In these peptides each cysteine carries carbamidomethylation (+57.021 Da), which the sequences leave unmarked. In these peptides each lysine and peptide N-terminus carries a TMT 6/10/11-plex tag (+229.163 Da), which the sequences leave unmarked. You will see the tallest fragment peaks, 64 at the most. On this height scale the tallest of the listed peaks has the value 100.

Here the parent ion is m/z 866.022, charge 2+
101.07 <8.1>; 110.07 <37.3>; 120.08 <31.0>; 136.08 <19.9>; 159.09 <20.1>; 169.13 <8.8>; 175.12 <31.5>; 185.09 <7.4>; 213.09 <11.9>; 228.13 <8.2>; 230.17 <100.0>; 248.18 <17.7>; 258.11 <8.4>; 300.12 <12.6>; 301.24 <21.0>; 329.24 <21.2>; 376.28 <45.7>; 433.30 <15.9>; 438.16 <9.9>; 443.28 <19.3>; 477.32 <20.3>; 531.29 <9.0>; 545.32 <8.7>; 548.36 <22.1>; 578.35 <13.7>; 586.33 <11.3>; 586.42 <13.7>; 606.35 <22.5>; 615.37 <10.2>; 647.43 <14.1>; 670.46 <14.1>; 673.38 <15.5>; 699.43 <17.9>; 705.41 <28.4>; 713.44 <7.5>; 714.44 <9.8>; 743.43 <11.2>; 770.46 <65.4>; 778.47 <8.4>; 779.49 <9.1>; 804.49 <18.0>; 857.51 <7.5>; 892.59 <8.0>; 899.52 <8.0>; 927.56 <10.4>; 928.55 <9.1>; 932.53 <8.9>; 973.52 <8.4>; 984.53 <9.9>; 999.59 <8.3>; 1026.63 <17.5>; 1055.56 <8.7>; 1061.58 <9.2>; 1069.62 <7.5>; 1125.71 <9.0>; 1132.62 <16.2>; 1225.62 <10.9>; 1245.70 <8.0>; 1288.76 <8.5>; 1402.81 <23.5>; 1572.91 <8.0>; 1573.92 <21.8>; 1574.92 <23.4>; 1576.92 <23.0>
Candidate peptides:
1) VNYVVQEAIVVIR [almost certain, 99%]
Modified residues: only the fixed ones; Molecular formula: C77[13C]4H136N19[15N]O21; Theoretical neutral mass: 1730.0293 Da; Source protein: AP-2 complex subunit beta (AP2B1, P63010); Neutral mass: 1730.029 Da; Order not shown by the fragments: V10-I12
Peak labels: imm Q = 101.07, imm Y = 136.08, y1 = 175.12, cleaved tag = 230.17, a1 = 301.24, b1 = 329.24, b2 = 443.28, a3 = 578.35, b3 = 606.35, y6 = 670.46, b4 = 705.41, b5 = 804.49, precursor-NH3++ = 857.51, y8 = 927.56, b6 = 932.53, y9 = 1026.63, b7 = 1061.58, b8 = 1132.62, b9 = 1245.70, y11 = 1288.76, y12 = 1402.81

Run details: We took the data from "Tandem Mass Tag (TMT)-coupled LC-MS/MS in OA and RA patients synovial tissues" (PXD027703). Derived from Homo sapiens. Experimental condition: run type: fraction series; material: synovial tissue; mixed groups: rheumatoid arthritis pools and osteoarthritis pools; extract: high pH reversed-phase peptide fraction. Protein digestion was performed with trypsin. Instrument: Q Exactive, HCD.